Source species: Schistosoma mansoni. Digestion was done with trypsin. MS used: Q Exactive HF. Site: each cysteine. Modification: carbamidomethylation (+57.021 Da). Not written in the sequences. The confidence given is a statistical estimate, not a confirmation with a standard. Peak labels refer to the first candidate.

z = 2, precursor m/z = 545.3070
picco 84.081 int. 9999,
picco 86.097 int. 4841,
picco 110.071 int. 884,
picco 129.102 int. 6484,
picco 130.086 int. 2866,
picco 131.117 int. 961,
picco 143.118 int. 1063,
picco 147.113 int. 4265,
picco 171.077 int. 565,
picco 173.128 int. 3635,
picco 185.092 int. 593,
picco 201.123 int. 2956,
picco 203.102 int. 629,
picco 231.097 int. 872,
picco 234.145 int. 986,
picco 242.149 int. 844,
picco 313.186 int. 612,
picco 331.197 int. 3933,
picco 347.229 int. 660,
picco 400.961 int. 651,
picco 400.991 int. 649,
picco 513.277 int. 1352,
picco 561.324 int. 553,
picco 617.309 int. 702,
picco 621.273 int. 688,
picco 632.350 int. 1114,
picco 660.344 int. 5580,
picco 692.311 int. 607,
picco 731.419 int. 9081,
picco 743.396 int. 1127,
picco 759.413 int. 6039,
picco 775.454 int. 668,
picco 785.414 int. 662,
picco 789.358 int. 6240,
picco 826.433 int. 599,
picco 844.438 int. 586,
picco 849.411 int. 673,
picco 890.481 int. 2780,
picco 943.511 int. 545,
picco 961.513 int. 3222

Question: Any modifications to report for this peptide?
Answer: No, none to report.

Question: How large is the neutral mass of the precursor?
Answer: 1088.599 Da. Working: subtract the proton mass 1.00728 from the m/z, then multiply by 2.

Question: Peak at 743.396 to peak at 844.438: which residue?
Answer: A difference of 101.042 is observed; it matches threonine (T), residue mass 101.048.

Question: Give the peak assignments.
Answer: {"y_1 +K": 147.113, "y_3 +TV": 347.229, "y_5 +VD": 561.324, "y_7 +TL": 775.454, "y_8 +D": 890.481, "y_9 +A": 961.513, "b_7": 743.396, "b_8 +T": 844.438, "b_9 +V": 943.511, "y_1-18": 129.102, "y_1-17": 130.086, "b_8-18": 826.433, "K-17 immonium": 84.081, "L/I immonium": 86.097}

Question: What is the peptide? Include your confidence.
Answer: KADTLVDTVK (prob. 0.90)

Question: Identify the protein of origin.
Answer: Laminin subunit alpha-1 (A0A5K4FDV5), residues 2093 to 2102.